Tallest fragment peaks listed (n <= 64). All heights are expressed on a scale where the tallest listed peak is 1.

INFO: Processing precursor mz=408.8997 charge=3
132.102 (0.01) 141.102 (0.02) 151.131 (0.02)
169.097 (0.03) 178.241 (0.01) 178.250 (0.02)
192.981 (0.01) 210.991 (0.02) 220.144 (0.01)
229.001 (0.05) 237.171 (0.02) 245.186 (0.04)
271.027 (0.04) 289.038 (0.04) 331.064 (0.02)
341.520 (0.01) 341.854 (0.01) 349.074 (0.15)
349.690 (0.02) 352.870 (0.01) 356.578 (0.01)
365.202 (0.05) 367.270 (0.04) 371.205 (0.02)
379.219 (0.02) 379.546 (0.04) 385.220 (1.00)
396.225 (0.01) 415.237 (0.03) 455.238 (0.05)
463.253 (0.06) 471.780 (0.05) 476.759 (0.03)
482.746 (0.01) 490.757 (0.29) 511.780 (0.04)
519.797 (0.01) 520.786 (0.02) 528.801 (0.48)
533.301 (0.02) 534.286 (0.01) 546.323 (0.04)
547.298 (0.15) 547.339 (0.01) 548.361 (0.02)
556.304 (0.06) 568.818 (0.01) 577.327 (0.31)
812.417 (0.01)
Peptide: APNLGRSFHIL, 0.99
Mods: none; Molecular formula: C56H89N17O14; Calculated mass: 1223.6775 Da; Cleavages seen: 6 of 10; Protein match: Nucleoporin SEH1 (SEH1L, Q96EE3); Species: Homo sapiens
What each peak is:
132.102 (0.01)[y1] 141.102 (0.02)[a2] 151.131 (0.02)[?]
169.097 (0.03)[b2] 178.241 (0.01)[?] 178.250 (0.02)[?]
192.981 (0.01)[?] 210.991 (0.02)[?] 220.144 (0.01)[?]
229.001 (0.05)[?] 237.171 (0.02)[?] 245.186 (0.04)[y2]
271.027 (0.04)[?] 289.038 (0.04)[?] 331.064 (0.02)[?]
341.520 (0.01)[?] 341.854 (0.01)[?] 349.074 (0.15)[?]
349.690 (0.02)[?] 352.870 (0.01)[y9^3] 356.578 (0.01)[?]
365.202 (0.05)[?] 367.270 (0.04)[?] 371.205 (0.02)[?]
379.219 (0.02)[?] 379.546 (0.04)[?] 385.220 (1.00)[y10^3]
396.225 (0.01)[b4] 415.237 (0.03)[y7^2] 455.238 (0.05)[?]
463.253 (0.06)[?] 471.780 (0.05)[y8^2] 476.759 (0.03)[?]
482.746 (0.01)[?] 490.757 (0.29)[b9^2] 511.780 (0.04)[?]
519.797 (0.01)[y9-H2O^2] 520.786 (0.02)[?] 528.801 (0.48)[y9^2]
533.301 (0.02)[?] 534.286 (0.01)[?] 546.323 (0.04)[?]
547.298 (0.15)[b10^2] 547.339 (0.01)[?] 548.361 (0.02)[?]
556.304 (0.06)[?] 568.818 (0.01)[y10-NH3^2] 577.327 (0.31)[y10^2]
812.417 (0.01)[?]

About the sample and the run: The sample is from Homo sapiens. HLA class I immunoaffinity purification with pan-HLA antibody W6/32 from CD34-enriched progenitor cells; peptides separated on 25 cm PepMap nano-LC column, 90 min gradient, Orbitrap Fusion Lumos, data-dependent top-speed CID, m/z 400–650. Recorded for this sample: material: CD34-enriched hematopoietic progenitor cells from mobilized blood; clinical group: benign (no hematological malignancy); extract: HLA class I peptides (W6/32 immunoaffinity); method: nano-LC-MS/MS, Orbitrap Fusion Lumos, CID, positive. These are peptides measured without any protease digest. These are CID spectra.